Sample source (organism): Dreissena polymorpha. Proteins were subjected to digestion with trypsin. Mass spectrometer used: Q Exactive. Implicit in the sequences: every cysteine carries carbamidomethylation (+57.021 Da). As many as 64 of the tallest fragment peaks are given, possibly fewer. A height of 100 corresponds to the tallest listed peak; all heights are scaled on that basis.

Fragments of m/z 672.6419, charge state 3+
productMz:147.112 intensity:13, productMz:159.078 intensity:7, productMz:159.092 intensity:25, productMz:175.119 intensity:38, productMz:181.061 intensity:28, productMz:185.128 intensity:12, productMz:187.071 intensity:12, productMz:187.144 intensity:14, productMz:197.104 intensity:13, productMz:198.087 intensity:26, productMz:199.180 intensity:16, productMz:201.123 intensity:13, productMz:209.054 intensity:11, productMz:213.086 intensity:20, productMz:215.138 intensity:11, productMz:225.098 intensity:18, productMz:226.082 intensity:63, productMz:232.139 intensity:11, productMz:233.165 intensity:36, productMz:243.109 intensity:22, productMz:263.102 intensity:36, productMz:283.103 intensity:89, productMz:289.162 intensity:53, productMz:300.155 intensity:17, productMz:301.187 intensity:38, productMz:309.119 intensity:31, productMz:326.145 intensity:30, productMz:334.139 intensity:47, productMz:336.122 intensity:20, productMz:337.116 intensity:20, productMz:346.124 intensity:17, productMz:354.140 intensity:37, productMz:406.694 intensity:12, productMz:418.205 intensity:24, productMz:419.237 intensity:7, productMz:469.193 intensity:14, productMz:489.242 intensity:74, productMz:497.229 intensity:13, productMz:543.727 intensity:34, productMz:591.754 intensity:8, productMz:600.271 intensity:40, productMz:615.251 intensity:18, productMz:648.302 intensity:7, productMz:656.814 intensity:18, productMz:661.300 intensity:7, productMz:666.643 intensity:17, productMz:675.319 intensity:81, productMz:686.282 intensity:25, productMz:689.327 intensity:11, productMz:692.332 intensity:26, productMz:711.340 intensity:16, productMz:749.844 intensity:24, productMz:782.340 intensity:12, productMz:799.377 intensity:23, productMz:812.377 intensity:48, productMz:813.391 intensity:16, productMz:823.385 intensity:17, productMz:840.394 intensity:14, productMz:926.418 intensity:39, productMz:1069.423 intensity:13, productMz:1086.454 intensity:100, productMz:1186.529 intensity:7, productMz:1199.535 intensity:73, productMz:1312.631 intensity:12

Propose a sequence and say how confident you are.
QNGAFDAIICNHWAEGGR (0.99)

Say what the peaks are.
175.119  y1 +R
232.139  y2 +G
289.162  y3 +G
418.205  y4 +E
489.242  y5 +A
675.319  y6 +W
812.377  y7 +H
406.694  y7²⁺
926.418  y8 +N
1086.454  y9 +C
543.727  y9²⁺
1199.535  y10 +I
600.271  y10²⁺
1312.631  y11 +I
656.814  y11²⁺
692.332  y12²⁺ +A
749.844  y13²⁺ +D
823.385  y14²⁺ +F
243.109  b2 +QN
1069.423  y9-NH3
591.754  y10-NH3²⁺
648.302  y11-NH3²⁺
225.098  b2-H2O
226.082  b2-NH3
283.103  b3-NH3
354.140  b4-NH3
615.251  b6-H2O
686.282  b7-H2O
799.377  b8-H2O
1186.529  b11-H2O
666.643  p-H2O³⁺
159.078  internal DA-CO
185.128  internal AI
187.071  internal DA
263.102  internal FD
300.155  internal DAI
334.139  internal AFD
159.092  immonium W

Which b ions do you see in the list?
b2.